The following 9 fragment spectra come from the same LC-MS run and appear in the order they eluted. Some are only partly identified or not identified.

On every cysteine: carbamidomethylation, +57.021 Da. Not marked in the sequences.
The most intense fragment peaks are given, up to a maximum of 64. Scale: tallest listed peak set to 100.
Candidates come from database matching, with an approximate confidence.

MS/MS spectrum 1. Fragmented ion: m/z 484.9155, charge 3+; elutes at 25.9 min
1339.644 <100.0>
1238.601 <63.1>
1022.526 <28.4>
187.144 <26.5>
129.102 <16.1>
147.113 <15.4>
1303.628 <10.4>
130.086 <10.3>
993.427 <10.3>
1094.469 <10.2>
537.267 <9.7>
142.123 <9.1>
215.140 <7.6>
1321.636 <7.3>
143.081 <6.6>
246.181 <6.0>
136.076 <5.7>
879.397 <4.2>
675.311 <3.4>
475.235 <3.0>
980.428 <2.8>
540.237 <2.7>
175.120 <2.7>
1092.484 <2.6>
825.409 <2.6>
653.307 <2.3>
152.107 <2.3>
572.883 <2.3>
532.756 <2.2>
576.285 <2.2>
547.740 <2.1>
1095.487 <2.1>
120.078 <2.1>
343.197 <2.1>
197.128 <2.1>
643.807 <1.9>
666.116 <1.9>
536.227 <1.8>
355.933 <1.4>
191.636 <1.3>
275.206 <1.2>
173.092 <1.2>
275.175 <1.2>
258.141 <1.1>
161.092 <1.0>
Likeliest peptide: ITSEFRETENVK [probable]
Mass error: -0.7 ppm
Order not shown by the fragments: F5-N10
Annotated peaks:
129.102 y1-H2O
130.086 y1-NH3
147.113 y1
187.144 a2
197.128 b2-H2O
215.140 b2
246.181 y2
343.197 y3-NH3
576.285 y9++
1022.526 y8
1238.601 y10
1321.636 y11-H2O
1339.644 y11

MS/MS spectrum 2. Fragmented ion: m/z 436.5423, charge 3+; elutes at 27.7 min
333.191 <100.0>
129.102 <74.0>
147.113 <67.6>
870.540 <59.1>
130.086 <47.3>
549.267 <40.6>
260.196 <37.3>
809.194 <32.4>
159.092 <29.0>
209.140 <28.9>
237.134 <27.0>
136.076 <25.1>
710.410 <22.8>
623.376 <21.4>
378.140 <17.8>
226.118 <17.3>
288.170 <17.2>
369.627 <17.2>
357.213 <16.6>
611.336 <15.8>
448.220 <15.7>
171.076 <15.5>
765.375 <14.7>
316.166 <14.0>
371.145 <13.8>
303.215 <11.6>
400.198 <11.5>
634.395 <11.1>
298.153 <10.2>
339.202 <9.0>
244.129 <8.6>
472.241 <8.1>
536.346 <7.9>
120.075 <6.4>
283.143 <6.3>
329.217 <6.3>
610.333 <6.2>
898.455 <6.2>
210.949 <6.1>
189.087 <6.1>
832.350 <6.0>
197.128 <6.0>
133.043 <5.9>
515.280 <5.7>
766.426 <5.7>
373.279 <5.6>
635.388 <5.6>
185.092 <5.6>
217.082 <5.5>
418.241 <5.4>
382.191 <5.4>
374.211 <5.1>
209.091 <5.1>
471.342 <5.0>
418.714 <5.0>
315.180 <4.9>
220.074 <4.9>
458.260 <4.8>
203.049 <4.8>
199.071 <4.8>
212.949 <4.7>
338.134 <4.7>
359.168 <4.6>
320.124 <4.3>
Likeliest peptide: TDKIDGETDWK [probable]
Mass error: +0.7 ppm
From protein: Phospholipid-transporting ATPase, putative (PF3D7_1223400, Q8I5I3)
Order not shown by the fragments: T1-D2, K3-I4, D5-E7
Annotated peaks:
129.102 y1-H2O
130.086 y1-NH3
147.113 y1
159.092 immonium W
189.087 a2
199.071 b2-H2O
217.082 b2
315.180 y2-H2O
316.166 y2-NH3
333.191 y2
357.213 internal DKI
359.168 y6-H2O++
448.220 y3
458.260 b4
472.241 internal DKID
549.267 y4
832.350 y7-H2O

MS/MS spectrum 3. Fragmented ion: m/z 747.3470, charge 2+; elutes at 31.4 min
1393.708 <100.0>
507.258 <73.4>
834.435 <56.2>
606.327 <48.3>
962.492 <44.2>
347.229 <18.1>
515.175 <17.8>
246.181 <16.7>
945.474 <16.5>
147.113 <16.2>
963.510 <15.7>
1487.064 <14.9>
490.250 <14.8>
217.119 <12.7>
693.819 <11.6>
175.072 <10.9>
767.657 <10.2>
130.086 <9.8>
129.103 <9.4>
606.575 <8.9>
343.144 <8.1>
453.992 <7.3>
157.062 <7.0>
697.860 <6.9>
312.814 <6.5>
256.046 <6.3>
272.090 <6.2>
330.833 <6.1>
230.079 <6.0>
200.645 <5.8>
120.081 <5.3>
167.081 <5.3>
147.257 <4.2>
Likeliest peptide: none found

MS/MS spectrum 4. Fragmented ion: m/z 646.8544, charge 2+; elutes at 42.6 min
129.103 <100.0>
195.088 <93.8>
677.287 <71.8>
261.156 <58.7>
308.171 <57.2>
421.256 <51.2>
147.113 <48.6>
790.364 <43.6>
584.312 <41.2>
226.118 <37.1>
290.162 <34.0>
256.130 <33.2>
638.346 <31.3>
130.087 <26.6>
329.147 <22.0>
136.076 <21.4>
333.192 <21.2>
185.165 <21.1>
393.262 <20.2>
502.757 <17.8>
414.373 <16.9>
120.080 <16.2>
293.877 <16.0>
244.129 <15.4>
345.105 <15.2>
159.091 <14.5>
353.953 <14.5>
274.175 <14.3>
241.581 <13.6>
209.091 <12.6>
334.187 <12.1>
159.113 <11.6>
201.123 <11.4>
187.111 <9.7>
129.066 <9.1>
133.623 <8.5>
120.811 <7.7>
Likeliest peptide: HGLIYAYTLNK [secure]
Mass error: +1.4 ppm
From protein: Cytoadherence linked asexual protein 9 (PF3D7_0935800, Q8I2G2)
Order not shown by the fragments: H1-G2, Y7-L9
Annotated peaks:
129.103 y1-H2O
130.087 y1-NH3
136.076 immonium Y
147.113 y1
195.088 b2
244.129 y2-NH3
261.156 y2
290.162 b3-H2O
308.171 b3
393.262 a4
421.256 b4
584.312 b5
638.346 y5

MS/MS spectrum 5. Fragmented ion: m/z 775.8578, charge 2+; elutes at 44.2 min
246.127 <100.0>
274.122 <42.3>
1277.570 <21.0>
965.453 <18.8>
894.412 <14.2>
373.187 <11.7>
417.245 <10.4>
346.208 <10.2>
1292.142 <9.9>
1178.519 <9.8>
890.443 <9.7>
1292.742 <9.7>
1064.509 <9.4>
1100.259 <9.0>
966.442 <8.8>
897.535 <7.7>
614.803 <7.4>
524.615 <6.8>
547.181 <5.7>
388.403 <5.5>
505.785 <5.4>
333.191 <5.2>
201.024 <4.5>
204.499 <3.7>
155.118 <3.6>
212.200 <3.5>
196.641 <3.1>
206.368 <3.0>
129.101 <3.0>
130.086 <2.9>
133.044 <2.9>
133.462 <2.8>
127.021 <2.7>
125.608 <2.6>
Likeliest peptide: CIVCQDMNIAAQK [favoured]
Annotated peaks:
129.101 y1-H2O
130.086 y1-NH3
133.044 a1
246.127 a2
274.122 b2
346.208 y3
373.187 b3
417.245 y4
890.443 y8
1178.519 y10

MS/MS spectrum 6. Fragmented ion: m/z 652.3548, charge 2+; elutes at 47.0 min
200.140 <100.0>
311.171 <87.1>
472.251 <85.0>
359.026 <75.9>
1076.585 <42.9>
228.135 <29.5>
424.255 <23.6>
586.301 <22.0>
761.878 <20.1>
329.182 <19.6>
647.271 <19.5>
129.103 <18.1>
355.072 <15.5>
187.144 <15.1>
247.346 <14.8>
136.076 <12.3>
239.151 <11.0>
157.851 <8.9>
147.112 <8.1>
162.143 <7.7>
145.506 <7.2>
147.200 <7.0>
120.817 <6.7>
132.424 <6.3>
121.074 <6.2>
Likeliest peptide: NITIIYNPNNK [probable]
Mass error: +1.4 ppm
From protein: Uncharacterized protein (PF3D7_0911800, Q8I334)
Order not shown by the fragments: N1-I2, I4-Y6, P8-N10
Annotated peaks:
129.103 y1-H2O
136.076 immonium Y
147.112 y1
200.140 a2
228.135 b2
311.171 b3-H2O
329.182 b3
424.255 b4-H2O
472.251 y4
586.301 y5
1076.585 y9

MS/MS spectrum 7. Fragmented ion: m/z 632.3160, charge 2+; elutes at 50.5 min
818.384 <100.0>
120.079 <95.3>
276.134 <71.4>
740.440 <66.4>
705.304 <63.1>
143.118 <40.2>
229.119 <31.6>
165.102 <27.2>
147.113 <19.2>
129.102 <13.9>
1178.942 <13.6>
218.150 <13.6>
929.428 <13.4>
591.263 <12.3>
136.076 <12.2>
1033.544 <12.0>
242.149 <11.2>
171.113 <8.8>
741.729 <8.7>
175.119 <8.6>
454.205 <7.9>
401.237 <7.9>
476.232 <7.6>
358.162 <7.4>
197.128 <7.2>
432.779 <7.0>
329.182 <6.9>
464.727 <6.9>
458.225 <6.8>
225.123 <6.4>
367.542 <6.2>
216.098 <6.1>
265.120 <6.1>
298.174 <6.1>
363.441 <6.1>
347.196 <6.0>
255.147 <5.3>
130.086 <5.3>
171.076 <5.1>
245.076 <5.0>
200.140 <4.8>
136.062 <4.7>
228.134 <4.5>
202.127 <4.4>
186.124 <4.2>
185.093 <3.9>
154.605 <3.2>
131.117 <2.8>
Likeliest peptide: GIFQLNDEEAK [secure]
Mass error: +2.5 ppm
From protein: Autophagy-related protein 23, putative (PF3D7_1126700, Q8II97)
Order not shown by the fragments: G1-I2, F3-Q4
Annotated peaks:
120.079 immonium F
129.102 y1-H2O
130.086 y1-NH3
143.118 a2
147.113 y1
171.113 b2
200.140 y2-H2O
218.150 y2
228.134 internal LN
242.149 internal QL
245.076 internal DE
276.134 internal FQ
329.182 y3-H2O
347.196 y3
458.225 y4-H2O
464.727 y8-H2O++
476.232 y4
591.263 y5
705.304 y6
818.384 y7
929.428 y8-NH3

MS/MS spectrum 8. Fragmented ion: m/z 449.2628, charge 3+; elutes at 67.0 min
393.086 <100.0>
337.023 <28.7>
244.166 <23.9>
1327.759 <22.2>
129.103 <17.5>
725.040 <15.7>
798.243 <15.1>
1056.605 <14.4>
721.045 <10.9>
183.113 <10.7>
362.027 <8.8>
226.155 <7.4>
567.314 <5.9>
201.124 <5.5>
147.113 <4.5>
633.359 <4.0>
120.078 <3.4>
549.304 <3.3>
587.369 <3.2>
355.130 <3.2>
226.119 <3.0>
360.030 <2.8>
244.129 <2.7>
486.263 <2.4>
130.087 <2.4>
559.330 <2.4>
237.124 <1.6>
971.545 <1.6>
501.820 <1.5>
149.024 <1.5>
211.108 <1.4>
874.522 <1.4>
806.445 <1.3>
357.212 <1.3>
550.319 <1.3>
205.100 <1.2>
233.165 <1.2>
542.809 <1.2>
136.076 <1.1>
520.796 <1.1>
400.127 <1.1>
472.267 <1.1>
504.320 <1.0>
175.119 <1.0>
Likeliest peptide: EVDKLKEFIPK [secure]
Mass error: +0.9 ppm
From protein: Merozoite surface protein 1 (MSP1, Q8I0U8)
Order not shown by the fragments: E1-V2, L5-K6, F8-I9
Annotated peaks:
120.078 immonium F
129.103 y1-H2O
130.087 y1-NH3
147.113 y1
201.124 a2
211.108 b2-H2O
226.155 y2-H2O
244.166 y2
357.212 b6++
486.263 b8-H2O++
501.820 y8++
504.320 y4
542.809 b9-H2O++
550.319 y9-H2O++
559.330 y9++
567.314 b5-H2O
633.359 y5
874.522 y7

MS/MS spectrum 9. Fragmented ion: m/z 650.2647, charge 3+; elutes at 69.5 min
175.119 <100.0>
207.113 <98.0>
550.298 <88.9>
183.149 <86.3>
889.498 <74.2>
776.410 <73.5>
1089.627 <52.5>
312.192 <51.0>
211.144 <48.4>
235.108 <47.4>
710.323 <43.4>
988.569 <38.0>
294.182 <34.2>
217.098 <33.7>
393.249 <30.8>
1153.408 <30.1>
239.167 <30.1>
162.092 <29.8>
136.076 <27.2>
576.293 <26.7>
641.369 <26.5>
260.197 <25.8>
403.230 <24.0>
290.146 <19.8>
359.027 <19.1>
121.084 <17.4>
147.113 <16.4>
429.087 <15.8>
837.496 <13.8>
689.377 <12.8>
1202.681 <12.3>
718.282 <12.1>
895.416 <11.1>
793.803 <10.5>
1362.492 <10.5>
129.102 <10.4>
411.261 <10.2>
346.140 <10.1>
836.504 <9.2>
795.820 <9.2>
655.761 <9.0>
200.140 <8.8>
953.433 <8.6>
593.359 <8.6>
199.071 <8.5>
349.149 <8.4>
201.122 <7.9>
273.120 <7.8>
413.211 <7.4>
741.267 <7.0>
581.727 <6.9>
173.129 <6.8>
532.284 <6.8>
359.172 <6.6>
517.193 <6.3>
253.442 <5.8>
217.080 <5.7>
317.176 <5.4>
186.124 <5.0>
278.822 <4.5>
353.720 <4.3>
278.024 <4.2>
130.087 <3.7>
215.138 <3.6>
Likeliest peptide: no peptide assigned

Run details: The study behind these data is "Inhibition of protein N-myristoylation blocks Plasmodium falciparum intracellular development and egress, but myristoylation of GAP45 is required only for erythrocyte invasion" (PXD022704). Source species: Plasmodium falciparum 3D7. Saponin-lysed parasites; YnMyr-labelled proteins clicked to AzTB biotin, neutravidin-enriched, reduced, alkylated, on-bead trypsin digested, StageTip desalted; nanoLC C18 50 cm, Q Exactive DDA HCD, label-free quantification. Proteolysis: trypsin. Data acquired on Q Exactive.